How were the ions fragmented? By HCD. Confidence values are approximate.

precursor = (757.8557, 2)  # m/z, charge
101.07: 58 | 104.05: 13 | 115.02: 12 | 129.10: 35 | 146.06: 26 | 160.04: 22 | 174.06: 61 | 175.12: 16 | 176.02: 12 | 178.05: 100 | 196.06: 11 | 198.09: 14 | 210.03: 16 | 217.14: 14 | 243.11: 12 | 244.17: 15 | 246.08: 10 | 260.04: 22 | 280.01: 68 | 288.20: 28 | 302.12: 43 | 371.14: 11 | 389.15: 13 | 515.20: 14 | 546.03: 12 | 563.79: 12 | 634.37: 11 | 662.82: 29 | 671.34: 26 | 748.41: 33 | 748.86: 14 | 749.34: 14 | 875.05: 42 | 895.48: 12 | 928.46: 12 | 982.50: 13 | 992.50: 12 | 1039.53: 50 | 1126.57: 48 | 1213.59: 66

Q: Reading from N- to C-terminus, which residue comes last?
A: Lysine [K].

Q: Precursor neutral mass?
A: 1513.697 Da, calculated as (m/z − 1.00728) × 2.

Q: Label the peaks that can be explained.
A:
ion	m/z
y2	244.17
y5	634.37
y6	748.41
y7	895.48
y8	982.50
y9	1039.53
y10	1126.57
y10^2+	563.79
y11	1213.59
y12^2+	671.34
b1	174.06
b2	302.12
b3	389.15
y1-H2O	129.10
y12-NH3^2+	662.82
b3-H2O	371.14
b5-H2O	515.20
a1	146.06
precursor-H2O^2+	748.86
precursor-NH3^2+	749.34
immonium Q	101.07
immonium M	104.05

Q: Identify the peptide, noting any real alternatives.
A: (ac)-MQSSGSFNYARPK - very strong, 99%

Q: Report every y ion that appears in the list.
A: y2, y5, y6, y7, y8, y9, y10, y11 and y12.

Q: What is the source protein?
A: Palladin (PALLD, Q8WX93), residues 723 to 735.

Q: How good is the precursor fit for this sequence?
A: Computed m/z 757.8565, giving -1.0 ppm error.